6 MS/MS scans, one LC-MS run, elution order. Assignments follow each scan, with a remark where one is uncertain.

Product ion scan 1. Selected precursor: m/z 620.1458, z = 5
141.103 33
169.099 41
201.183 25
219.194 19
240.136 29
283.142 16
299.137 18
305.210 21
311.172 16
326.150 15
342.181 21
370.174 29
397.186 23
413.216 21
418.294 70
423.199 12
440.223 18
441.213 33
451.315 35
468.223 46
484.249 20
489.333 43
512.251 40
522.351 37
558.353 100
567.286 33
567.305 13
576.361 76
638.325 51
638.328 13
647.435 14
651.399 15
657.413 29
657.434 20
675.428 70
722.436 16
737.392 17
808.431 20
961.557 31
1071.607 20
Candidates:
#1 (+304.21)-LASVPAGGGGAVAVAAAPSGGAAAPAAAEAK(+304.21) [fairly confident, 90%]
PTMs: an iTRAQ 8-plex tag on the N-terminus and an iTRAQ 8-plex tag on K31; Intensity explained: 49%; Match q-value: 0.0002
Peak labels: 305.21 is intact tag; 311.17 is int. AAAP; 418.29 is b1; 451.32 is y1; 489.33 is b2; 522.35 is y2; 558.35 is b3-H2O; 576.36 is b3; 647.44 is a4; 651.40 is y3; 657.41 is b4-H2O; 675.43 is b4; 722.44 is y4; 961.56 is y7; 1071.61 is b10

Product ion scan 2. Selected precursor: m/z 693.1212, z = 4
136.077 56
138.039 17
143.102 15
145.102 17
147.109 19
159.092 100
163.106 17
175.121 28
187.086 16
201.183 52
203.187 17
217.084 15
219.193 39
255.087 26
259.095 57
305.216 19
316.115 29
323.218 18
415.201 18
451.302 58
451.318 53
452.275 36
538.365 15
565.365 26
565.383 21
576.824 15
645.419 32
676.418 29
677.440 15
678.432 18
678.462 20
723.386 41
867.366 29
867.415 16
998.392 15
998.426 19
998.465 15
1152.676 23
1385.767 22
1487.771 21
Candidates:
#1 (+304.21)-FLLTSTSEVYGDPLEHPQK(+304.21) [fairly confident, 90%]
PTMs: an iTRAQ 8-plex tag on the N-terminus and an iTRAQ 8-plex tag on K19; Intensity explained: 24%; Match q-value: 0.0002
Peak labels: 136.08 is imm. Y; 451.32 is y1; 452.28 is b1; 565.37 is b2; 676.42 is y3; 678.46 is b3; 1152.68 is y7; 1487.77 is y10

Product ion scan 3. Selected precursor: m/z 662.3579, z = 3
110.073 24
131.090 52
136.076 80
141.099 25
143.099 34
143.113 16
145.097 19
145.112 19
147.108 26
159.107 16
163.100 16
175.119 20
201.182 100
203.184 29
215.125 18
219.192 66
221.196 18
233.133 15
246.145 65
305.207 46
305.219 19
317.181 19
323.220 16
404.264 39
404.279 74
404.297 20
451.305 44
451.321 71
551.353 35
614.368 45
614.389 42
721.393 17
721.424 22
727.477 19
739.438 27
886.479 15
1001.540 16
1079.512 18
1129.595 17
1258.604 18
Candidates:
#1 (+304.21)-VFSTFNEELYK(+304.21) [confident, 99%]
PTMs: an iTRAQ 8-plex tag on the N-terminus and an iTRAQ 8-plex tag on K11; Intensity explained: 30%; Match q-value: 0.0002
Peak labels: 136.08 is imm. Y; 404.28 is b1; 451.32 is y1; 551.35 is b2; 614.39 is y2; 721.42 is b4-H2O; 727.48 is y3; 739.44 is b4; 1129.60 is b7

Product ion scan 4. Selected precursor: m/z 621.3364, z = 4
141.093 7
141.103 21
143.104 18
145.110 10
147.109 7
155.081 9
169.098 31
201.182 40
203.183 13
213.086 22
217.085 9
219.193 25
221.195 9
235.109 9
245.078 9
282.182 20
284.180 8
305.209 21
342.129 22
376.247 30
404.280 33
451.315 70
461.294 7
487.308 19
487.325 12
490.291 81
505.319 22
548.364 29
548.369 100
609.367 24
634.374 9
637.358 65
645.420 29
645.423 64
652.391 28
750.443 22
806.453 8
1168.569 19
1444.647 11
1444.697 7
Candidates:
#1 (+304.21)-VTFPGFEGNPDELLNPK(+304.21) [fairly confident, 90%]
PTMs: an iTRAQ 8-plex tag on the N-terminus and an iTRAQ 8-plex tag on K17; Intensity explained: 32%; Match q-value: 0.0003
Peak labels: 305.21 is intact tag; 342.13 is int. PDE; 404.28 is b1; 451.32 is y1; 487.33 is b2-H2O; 505.32 is b2; 548.37 is y2; 634.37 is b3-H2O; 652.39 is b3; 806.45 is b5
Probably mixed in: (+304.21)-ANFLSSEDFEPALIPPK(+304.21) [z=4] - 490.29 is b2; 637.36 is b3; 645.42 is y3; 750.44 is b4; 1168.57 is b8

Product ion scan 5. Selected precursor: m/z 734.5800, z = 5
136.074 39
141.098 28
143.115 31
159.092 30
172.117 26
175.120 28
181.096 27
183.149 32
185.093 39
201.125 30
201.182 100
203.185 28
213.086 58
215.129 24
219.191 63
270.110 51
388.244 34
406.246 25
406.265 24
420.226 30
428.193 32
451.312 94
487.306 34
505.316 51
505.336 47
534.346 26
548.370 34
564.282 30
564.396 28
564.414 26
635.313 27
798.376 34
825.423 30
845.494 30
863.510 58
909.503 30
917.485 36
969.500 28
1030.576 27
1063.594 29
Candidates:
#1 (+42.01)-AAAAARPIVTVQALEGDMATDSAPTVPLPDVM(+15.99)K(+304.21) [tentative, 60%]
Peak labels: 185.09 is b2; 451.31 is y1; 845.49 is b9-H2O; 863.51 is b9; 909.50 is y5

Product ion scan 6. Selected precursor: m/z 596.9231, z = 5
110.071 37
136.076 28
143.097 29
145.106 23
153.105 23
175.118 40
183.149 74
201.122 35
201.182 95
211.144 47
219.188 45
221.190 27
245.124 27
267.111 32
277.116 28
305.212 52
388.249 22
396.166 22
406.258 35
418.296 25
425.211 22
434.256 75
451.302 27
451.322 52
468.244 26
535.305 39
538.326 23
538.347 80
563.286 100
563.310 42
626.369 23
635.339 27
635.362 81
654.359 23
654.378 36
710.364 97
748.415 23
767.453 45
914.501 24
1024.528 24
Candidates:
#1 (+304.21)-EEFPLQELFTHEVPLTDISK(+304.21) [tentative, 60%]
Peak labels: 110.07 is imm. H; 305.21 is intact tag; 406.26 is a1; 434.26 is b1; 451.32 is y1; 468.24 is int. PLQE; 535.31 is a2; 538.35 is y2; 710.36 is b3

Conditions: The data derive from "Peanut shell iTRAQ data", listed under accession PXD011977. The sample was prepared from Arachis hypogaea. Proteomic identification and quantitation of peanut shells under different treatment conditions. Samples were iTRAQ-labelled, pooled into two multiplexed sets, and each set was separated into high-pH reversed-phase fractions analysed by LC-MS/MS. Sample details: run type: fraction series; material: shell; extract: high-pH reversed-phase peptide fraction; itraq channels: mixed treatment conditions. Cleavage enzyme: trypsin. The peptides were measured on TripleTOF 5600.